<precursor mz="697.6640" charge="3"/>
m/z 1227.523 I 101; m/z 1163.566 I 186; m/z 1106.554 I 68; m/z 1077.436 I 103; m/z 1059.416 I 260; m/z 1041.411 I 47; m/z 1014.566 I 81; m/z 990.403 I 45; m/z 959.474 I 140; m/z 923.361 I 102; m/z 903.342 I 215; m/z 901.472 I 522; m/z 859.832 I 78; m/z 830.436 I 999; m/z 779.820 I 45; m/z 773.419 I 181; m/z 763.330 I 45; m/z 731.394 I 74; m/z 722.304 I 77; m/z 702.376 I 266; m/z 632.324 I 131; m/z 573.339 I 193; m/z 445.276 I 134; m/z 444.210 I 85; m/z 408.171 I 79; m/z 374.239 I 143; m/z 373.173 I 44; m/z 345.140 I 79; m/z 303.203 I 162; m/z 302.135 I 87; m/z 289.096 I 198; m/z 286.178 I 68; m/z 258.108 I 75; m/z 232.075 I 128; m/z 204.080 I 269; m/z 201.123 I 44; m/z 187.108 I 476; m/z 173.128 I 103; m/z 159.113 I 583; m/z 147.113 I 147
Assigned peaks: y9 = 830.436 | a2 = 159.113 | y10 = 901.472 | b2 = 187.108 | y7 = 702.376 | b11-18 = 1059.416 | y6 = 573.339 | y8 = 773.419 | y3 = 303.203 | y1 = 147.113 | y4 = 374.239 | y5 = 445.276 | int(SL-28) = 173.128 | b11 = 1077.436 | b3 = 302.135 | b5 = 444.210 | y11 = 1014.566 | int(SDAA) = 345.140 | int(EQ) = 258.108 | y3-17 = 286.178 | b10 = 990.403 | int(SL) = 201.123 | b4 = 373.173
Candidates:
  VSDAASNDTESLAGAEQAAGVK (0.99)
Monoisotopic mass: 2089.9764 Da; Error: -3.0 ppm; Explained intensity: 71%; Bonds covered: 15 of 21; Protein match: Periplasmic chaperone PpiD (ppiD, P0ADY1); Location: 391-412; Measured neutral mass: 2089.970 Da
Probable co-eluting peptide: C[+57.0215]AGFNNVDLDAAK (2+, m/z 697.82): b2 = 232.075 | b3 = 289.096 | y6 = 632.324 | y7 = 731.394 | y9 = 959.474 | y10 = 1106.554 | y11 = 1163.566

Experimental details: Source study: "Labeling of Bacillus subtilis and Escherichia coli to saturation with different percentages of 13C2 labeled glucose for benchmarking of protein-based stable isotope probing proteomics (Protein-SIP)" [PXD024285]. The study's record names Escherichia coli and Bacillus subtilis subsp. subtilis 6051-HGW. Sample conditions: strain: K12; material: cells; medium: M9 minimal medium with glucose; treatment: glucose-2-13C labeling; dose: 0% 13C2 glucose (natural abundance). Proteolysis was carried out with trypsin. Acquired on Q Exactive Plus with HCD.